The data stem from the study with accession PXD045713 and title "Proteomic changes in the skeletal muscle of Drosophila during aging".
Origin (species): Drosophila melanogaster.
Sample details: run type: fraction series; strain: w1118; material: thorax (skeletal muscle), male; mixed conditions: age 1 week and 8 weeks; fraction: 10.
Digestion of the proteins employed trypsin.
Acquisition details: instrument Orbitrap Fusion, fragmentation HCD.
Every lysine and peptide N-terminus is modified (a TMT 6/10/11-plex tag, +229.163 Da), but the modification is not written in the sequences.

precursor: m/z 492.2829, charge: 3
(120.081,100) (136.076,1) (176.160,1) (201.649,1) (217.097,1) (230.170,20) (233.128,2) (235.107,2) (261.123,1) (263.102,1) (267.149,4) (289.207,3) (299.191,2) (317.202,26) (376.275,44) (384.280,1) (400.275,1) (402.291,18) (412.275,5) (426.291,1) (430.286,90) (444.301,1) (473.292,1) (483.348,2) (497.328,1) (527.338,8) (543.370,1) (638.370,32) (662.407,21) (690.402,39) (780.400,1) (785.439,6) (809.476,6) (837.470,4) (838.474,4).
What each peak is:
  376.275 y1 +K
  638.370 y3 +FD
  785.439 y4 +F
  317.202 b1 +S
  430.286 b2 +I
  527.338 b3 +P
  690.402 b4 +Y
  837.470 b5 +F
  473.292 y2-18
  412.275 b2-18
  289.207 a1
  402.291 a2
  662.407 a4
  809.476 a5
  233.128 internal PY-28
  235.107 internal FD-28
  261.123 internal PY
  263.102 internal FD
  120.081 F immonium
  136.076 Y immonium
  230.170 tag ion
  838.474 b5 iso1
Best hit: SIPYFFDK
Confidence: very strong, 99%
Calculated mass: 1473.8273 Da
Mass error: -0.3 ppm
Share of listed intensity explained: 95%
Cleavages seen: 6 of 7
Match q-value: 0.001
From protein: Elongation factor 1-gamma (eEF1gamma, Q9NJH0)
Residues: 301-308
Species: Drosophila melanogaster
Order taken from the database: F6-D7